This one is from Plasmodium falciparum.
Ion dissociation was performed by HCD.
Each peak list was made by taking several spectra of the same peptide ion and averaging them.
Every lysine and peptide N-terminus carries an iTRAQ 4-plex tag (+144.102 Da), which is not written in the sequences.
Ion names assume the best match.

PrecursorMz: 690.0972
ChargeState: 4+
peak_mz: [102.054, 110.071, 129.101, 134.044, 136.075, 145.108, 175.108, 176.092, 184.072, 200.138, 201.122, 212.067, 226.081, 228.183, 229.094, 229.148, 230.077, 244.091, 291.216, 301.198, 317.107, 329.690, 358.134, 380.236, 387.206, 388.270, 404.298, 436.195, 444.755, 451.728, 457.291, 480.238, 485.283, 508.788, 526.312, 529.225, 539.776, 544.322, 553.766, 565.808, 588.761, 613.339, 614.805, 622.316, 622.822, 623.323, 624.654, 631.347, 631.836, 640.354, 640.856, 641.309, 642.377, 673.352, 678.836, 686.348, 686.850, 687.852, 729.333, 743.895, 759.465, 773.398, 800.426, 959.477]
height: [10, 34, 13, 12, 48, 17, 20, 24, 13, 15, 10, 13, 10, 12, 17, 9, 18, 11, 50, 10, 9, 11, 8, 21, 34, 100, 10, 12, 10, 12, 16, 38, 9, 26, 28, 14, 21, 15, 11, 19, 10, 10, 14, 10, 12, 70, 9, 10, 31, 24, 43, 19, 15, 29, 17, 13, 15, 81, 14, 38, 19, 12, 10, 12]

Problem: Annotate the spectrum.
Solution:
imm E 102.054
intact tag 145.108
y3-H3PO4(2+) 229.148
y1 291.216
SDN internal 317.107
QND internal 358.134
b4(2+) 380.236
y2 388.270
b5(2+) 444.755
y3-H3PO4 457.291
b6(2+) 508.788
y4-H3PO4 544.322
b7(2+) 565.808
b8-NH3(2+) 614.805
b8(2+) 623.323
b9-NH3(2+) 678.836
y5 729.333
b10(2+) 743.895
b4 759.465

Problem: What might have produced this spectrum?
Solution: NKIDEQNDQIISDNLSSS[+79.9663]PK
Confidence: 98%

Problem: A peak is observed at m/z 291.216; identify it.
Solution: Peak at m/z 291.216, assigned y1: the last residue (K), charge 1+.

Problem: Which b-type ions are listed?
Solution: b4, b5, b6, b7, b8 and b10.